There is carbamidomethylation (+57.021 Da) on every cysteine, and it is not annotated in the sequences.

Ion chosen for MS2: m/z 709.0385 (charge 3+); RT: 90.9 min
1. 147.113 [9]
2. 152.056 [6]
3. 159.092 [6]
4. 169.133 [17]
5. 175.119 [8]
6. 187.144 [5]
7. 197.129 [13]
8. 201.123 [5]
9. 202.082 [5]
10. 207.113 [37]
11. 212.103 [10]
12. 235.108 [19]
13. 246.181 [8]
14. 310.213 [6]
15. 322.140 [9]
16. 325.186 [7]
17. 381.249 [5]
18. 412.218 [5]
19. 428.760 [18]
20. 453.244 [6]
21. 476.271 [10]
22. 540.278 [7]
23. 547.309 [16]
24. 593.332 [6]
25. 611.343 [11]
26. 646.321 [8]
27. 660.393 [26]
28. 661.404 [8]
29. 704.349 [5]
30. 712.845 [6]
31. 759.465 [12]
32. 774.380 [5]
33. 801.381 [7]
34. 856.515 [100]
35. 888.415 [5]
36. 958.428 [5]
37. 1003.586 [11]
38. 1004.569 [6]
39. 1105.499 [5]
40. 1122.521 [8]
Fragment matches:
* 147.113 = y(1)
* 246.181 = y(2)
* 476.271 = y(4)
* 547.309 = y(5)
* 660.393 = y(6)
* 759.465 = y(7)
* 856.515 = y(8)
* 428.760 = y(8)^2
* 1003.586 = y(9)
* 235.108 = b(2)
* 322.140 = b(3)
* 646.321 = b(6)
* 774.380 = b(7)
* 1122.521 = b(10)
* 958.428 = b(9)-NH3
* 1105.499 = b(10)-NH3
* 207.113 = a(2)
* 169.133 = PV-CO internal
* 197.129 = PV internal
* 202.082 = SN internal
* 212.103 = PN internal
* 310.213 = PVL internal
* 325.186 = PNL internal
* 381.249 = PVLA internal
* 412.218 = SPNL internal
* 453.244 = PNLQ internal
* 540.278 = PNLQS internal
* 611.343 = PVLATE internal
Assignment: SFSPNLQSNFFPVLATEVK
Probability: 99%
Chemical formula: C99H149N23O29
Mass error: +2.1 ppm
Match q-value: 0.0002
Measured neutral mass: 2124.094 Da
Order not fixed by the main ion series: S1-F2, P4-L6, S8-F10, T16-E17

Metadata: Taxon: Ectocarpus siliculosus. Recorded for this sample: strain: Ec32; material: histones from isolated nuclei; extract: acid-extracted histones, SDS-PAGE gel band, protease digest. Proteins were proteolysed with trypsin. Spectra were acquired by HCD fragmentation; the instrument was Q Exactive HF-X.